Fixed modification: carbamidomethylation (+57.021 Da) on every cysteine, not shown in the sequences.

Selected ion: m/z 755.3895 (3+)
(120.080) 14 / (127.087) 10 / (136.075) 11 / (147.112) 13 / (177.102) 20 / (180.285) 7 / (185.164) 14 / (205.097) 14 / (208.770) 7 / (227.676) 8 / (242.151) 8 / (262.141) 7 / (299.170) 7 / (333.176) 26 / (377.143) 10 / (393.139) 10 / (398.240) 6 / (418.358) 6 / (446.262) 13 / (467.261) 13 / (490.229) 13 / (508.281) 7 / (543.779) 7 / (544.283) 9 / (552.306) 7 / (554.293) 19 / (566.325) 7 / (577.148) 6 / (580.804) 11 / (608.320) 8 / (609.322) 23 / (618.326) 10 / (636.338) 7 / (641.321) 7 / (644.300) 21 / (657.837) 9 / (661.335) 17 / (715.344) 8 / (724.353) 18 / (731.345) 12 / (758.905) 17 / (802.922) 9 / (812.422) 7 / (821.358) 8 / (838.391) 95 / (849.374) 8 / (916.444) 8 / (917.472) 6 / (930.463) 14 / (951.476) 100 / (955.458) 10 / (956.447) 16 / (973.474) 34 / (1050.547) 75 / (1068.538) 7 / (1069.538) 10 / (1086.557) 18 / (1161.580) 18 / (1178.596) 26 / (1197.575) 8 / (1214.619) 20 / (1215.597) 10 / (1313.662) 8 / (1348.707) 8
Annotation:
147.11	y1 +K
262.14	y2 +D
333.18	y3 +A
446.26	y4 +L
609.32	y5 +Y
724.35	y6 +D
838.39	y7 +N
951.48	y8 +L
1050.55	y9 +V
1178.60	y10 +Q
1348.71	y12 +GL
758.91	y14++ +PA
205.10	b2 +GF
377.14	b4 +GD
490.23	b5 +L
661.34	b6 +K[Carbamyl]
916.44	b9 +SPA
973.47	b10 +G
1086.56	b11 +L
543.78	b11++
1214.62	b12 +Q
1313.66	b13 +V
821.36	y7-NH3
1161.58	y10-NH3
580.80	y10-H2O++
644.30	b6-NH3
731.35	b7-NH3
955.46	b10-H2O
956.45	b10-NH3
1068.54	b11-H2O
1069.54	b11-NH3
1197.58	b12-NH3
177.10	a2
242.15	internal-LQ
299.17	internal-GLQ
393.14	internal-NDY
398.24	internal-GLQV
467.26	internal-PAGLQ
566.33	internal-PAGLQV
120.08	Imm-F
136.08	Imm-Y
544.28	b11++ iso1
ID: GFGDLK[Carbamyl]SPAGLQVLNDYLADK (strong)
Molecular formula: C101H158N26O33 | Precursor mass error: -0.8 ppm | Backbone bonds with an ion: 17 of 20 | Source protein: Elongation factor 1-beta (EEF1B2, P24534) | Species: Homo sapiens | Measured neutral mass: 2263.147 Da | Residues the ladder does not order: G1-F2, G3-D4, P8-A9

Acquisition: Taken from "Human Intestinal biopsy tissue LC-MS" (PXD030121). The sample was obtained from Homo sapiens. Sample conditions: material: colon biopsy tissue; clinical group: severe ulcerative colitis; treatment: none (no infliximab history). Digestion was done with trypsin. Recorded with HCD fragmentation (instrument: Orbitrap Exploris 480).